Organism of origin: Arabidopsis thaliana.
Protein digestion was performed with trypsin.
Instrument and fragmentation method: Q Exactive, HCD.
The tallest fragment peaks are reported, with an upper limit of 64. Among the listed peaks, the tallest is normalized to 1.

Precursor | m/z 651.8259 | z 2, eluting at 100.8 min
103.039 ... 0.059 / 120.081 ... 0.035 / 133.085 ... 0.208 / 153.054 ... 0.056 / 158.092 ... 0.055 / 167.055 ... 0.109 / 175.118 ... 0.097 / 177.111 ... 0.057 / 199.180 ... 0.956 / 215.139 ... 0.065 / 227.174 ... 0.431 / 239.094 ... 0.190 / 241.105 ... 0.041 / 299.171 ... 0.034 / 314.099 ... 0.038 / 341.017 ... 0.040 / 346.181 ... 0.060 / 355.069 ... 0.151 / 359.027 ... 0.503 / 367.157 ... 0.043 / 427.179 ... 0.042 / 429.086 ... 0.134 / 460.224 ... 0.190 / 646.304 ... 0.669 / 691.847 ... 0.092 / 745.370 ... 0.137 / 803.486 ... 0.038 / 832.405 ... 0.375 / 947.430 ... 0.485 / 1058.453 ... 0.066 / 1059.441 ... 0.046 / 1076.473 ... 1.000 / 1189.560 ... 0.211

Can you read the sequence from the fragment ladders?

Precursor m/z 651.8259, charge 2+, neutral mass 1301.637 Da.

Start at 19.018 (water plus a proton) and follow the y series from the C-terminus:
y1 175.118: +156.100 = R
y3 346.181: +171.063 = possibly G + N (order not shown)
y4 460.224: +114.043 = N
y5 646.304: +186.080 = W
y6 745.370: +99.066 = V
y7 832.405: +87.035 = S
y8 947.430: +115.025 = D
y9 1076.473: +129.043 = E
y10 1189.560: +113.087 = L/I
Beyond the last y ion, up to the whole peptide (MH+): 113.08 = L/I

Putting the steps together: LLEDSVWN<171.063>R. This is not a full sequence. L is written for L/I.

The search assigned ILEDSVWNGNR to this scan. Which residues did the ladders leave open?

Gap 171.063 -> GN (171.064)
Calculated mass 1301.636 Da; observed 1301.637 Da.

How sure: high
Peak identities: 1076.473 y9, 199.180 a2, 646.304 y5, 947.430 y8, 227.174 b2, 832.405 y7, 1189.560 y10, 460.224 y4, 745.370 y6, 175.118 y1, 1058.453 y9-H2O, 346.181 y3, 158.092 y1-NH3, 1059.441 y9-NH3